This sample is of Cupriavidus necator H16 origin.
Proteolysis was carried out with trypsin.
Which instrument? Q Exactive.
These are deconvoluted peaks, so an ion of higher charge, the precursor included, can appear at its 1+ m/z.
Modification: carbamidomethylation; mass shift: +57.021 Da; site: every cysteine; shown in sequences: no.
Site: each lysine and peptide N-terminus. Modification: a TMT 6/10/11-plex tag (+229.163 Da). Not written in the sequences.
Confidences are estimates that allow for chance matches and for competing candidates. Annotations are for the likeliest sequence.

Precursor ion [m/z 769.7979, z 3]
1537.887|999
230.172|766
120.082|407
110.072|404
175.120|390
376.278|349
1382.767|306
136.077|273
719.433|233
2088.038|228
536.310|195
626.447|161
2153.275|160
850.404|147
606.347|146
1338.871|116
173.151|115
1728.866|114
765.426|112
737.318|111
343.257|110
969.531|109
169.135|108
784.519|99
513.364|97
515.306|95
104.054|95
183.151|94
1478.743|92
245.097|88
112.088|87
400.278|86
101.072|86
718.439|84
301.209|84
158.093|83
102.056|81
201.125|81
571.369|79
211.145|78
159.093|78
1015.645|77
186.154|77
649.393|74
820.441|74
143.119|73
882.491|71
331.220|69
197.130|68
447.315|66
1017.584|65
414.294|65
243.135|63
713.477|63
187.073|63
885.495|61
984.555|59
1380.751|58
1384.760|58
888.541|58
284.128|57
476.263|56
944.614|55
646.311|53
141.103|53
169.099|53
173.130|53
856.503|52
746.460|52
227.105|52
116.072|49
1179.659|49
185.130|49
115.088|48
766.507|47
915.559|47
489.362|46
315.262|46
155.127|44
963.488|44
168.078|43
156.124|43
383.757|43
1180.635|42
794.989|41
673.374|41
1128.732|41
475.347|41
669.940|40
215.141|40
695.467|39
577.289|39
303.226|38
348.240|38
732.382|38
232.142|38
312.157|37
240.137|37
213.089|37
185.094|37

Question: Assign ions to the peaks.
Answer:
ion	m/z
y(1) +R	175.120
y(6)	944.614
y(7) +A	1015.645
y(8) +I	1128.732
y(10) +PL	1338.871
y(10) 2+	669.940
y(12) 2+ +YS	794.989
y(14) 2+ +QL	915.559
b(1) +T	331.220
b(3) +FQ	606.347
b(4) +L	719.433
b(5) +Y	882.491
b(6) +S	969.531
b(8) +PL	1179.659
y(1)-NH3	158.093
a(1)	303.226
immonium Q	101.072
immonium E	102.056
immonium R-NH3	112.088
immonium F	120.082
immonium Y	136.077
tag ion	230.172

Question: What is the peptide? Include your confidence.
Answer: TFQLYSPLIAAIEVKR, secure

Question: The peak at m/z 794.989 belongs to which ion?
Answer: That's y(12) 2+ at m/z 794.989, in other words the last 12 residues (YSPLIAAIEVKR), charge 2+.

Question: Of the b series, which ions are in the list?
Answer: b1, b3, b4, b5, b6 and b8.

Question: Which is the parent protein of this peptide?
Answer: Large ribosomal subunit protein bL19 (rplS, Q0KD78), residues 77 to 92.

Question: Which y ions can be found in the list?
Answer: y1, y6, y7, y8, y10, y12 and y14.